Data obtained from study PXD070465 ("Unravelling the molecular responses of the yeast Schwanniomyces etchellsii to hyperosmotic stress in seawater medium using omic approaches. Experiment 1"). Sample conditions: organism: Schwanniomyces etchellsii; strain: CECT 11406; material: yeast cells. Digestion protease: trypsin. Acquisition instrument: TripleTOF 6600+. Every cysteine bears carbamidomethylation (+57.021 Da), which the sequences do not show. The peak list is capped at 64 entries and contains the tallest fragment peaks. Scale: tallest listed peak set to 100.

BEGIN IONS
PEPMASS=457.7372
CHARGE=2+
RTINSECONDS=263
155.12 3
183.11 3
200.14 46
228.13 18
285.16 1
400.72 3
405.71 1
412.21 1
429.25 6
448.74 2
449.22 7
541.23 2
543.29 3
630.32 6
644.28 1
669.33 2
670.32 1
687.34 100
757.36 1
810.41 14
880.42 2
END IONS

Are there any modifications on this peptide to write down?
No modifications to list.

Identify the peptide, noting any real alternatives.
1) NLGSNPNAK	near certain

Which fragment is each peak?
200.14 (a2+); 228.13 (b2+); 285.16 (b3+); 400.72 (y8++); 429.25 (y4+); 449.22 (precursor-NH3++); 543.29 (y5+); 630.32 (y6+); 669.33 (y7-H2O+); 670.32 (y7-NH3+); 687.34 (y7+)

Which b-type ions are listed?
b2 and b3.

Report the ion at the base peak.
Peak at m/z 687.34, assigned y7+: the last 7 residues (GSNPNAK), charge 1+.